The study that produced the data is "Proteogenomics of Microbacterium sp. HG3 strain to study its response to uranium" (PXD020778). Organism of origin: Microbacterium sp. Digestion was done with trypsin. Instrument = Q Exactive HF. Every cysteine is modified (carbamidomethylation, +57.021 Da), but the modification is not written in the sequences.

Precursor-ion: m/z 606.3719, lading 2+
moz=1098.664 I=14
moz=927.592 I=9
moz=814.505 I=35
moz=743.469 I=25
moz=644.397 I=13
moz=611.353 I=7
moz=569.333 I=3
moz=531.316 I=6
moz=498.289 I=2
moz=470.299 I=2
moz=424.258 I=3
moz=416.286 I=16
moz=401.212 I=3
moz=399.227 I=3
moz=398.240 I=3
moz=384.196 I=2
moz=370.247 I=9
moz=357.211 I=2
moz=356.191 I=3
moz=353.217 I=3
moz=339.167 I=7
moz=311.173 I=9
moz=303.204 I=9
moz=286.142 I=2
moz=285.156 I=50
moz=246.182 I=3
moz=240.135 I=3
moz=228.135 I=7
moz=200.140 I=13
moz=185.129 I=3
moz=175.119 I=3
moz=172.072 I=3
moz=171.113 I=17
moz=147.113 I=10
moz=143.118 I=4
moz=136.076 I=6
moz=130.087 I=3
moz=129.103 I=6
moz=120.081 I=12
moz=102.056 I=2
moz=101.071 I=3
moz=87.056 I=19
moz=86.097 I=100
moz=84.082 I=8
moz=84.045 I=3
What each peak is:
86.097	immonium L/I
285.156	b(3)
814.505	y(8)
743.469	y(7)
87.056	immonium N
171.113	b(2)
416.286	y(4)
1098.664	y(11)
200.140	int NL-CO
644.397	y(6)
147.113	y(1)
303.204	y(3)
370.247	a(4)
927.592	y(9)
84.082	immonium K-NH3
228.135	int NL
129.103	y(1)-H2O
531.316	y(5)
143.118	a(2)
399.227	int AVLD
356.191	int GNLA
130.087	y(1)-NH3
185.129	int LA
246.182	y(2)
172.072	int GN
398.240	b(4)
286.142	int DLG
Top candidate: IGNLAVLDLGVK [98%]
Calculated mass: 1210.7285 Da
Error: +0.6 ppm
Share of listed intensity explained: 84%
Bonds covered: 11 of 11
Neutral mass: 1210.729 Da
Order not shown by the fragments: none